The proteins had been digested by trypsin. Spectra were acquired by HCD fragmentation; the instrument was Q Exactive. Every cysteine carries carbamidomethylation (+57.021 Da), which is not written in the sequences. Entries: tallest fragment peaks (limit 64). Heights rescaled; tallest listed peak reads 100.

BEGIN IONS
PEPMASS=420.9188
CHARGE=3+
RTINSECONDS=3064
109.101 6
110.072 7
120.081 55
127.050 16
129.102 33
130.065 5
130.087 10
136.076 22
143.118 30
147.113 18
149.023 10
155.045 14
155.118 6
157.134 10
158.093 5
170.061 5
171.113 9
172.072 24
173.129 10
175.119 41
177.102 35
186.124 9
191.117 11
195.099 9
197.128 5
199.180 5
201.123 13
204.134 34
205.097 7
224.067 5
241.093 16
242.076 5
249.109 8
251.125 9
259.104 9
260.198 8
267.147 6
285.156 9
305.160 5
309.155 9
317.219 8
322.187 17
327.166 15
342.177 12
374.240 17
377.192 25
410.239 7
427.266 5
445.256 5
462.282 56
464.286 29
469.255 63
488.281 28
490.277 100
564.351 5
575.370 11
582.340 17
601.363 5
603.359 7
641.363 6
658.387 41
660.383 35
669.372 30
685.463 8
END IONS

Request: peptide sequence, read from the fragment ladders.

The neutral mass is 1259.735 Da for the 3+ precursor at m/z 420.9188.

y series, read from the C-terminus, beginning at water plus a proton (19.018):
y1 147.113: +128.095 = K
y2 204.134: +57.021 = G
y3 317.219: +113.085 = L/I
y4 374.240: +57.021 = G
y5 488.281: +114.041 = N
y6 601.363: +113.082 = L/I
y7 658.387: +57.024 = G
Final y -> MH+: 602.35 = a gap (residues unknown)

The b ions, taken from the N-terminus, build up from a proton (1.007):
b 377.192: +376.185 = a gap (residues unknown)
b 490.277: +113.085 = L/I
b 603.359: +113.082 = L/I
b 660.383: +57.024 = G

These singly charged ions give only part of the sequence: (376.185 Da)LLGLNGLGK. I and L are not distinguished.

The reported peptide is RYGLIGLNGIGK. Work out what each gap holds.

RYG accounts for the 376.185 gap (calc. 376.186).
Calculated mass 1259.735 Da; observed 1259.735 Da.

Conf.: confident, 99%
Annotated peaks: 129.102 -> y1-H2O; 130.087 -> y1-NH3; 136.076 -> Imm-Y; 147.113 -> y1; 186.124 -> y2-H2O; 204.134 -> y2; 285.156 -> int GLN; 317.219 -> y3; 342.177 -> int GLNG; 374.240 -> y4; 377.192 -> b3; 462.282 -> a4; 488.281 -> y5; 490.277 -> b4; 575.370 -> a5; 601.363 -> y6; 603.359 -> b5; 641.363 -> y7-NH3; 658.387 -> y7; 660.383 -> b6